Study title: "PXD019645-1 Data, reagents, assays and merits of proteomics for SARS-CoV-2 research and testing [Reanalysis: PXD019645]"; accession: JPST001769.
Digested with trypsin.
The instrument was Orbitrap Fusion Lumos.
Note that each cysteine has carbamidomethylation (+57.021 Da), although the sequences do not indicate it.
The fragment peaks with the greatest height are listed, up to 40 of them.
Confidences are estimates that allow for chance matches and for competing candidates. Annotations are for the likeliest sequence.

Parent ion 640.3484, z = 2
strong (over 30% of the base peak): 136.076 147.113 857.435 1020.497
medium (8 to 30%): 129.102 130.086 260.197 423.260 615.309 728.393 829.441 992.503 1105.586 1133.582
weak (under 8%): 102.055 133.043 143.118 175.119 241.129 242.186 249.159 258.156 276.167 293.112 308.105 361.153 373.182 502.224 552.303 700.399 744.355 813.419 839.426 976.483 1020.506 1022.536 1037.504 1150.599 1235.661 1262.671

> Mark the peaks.
b7 (857.435) | b8 (1020.497) | imm(Y) (136.076) | y1 (147.113) | a9 (1105.586) | b6 (728.393) | a8 (992.503) | b9 (1133.582) | y2 (260.197) | b5 (615.309) | y1-NH3 (130.086) | y1-H2O (129.102) | a7 (829.441) | y3 (423.260) | a6 (700.399) | b4 (502.224) | y4 (552.303) | imm(E) (102.055) | b2-NH3 (241.129) | y8 (1022.536) | b3 (373.182) | b2 (258.156) | b7-H2O (839.426) | int. EY (293.112) | y2-H2O (242.186)

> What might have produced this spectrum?
TRDELIEYIK (99%)

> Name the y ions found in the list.
y1, y2, y3, y4 and y8.

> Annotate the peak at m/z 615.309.
The peak at m/z 615.309 belongs to b5, i.e. the first 5 residues (TRDEL), charge 1+.

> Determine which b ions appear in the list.
b2, b3, b4, b5, b6, b7, b8 and b9.

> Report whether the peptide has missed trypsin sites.
The number of missed sites is 1: after R2.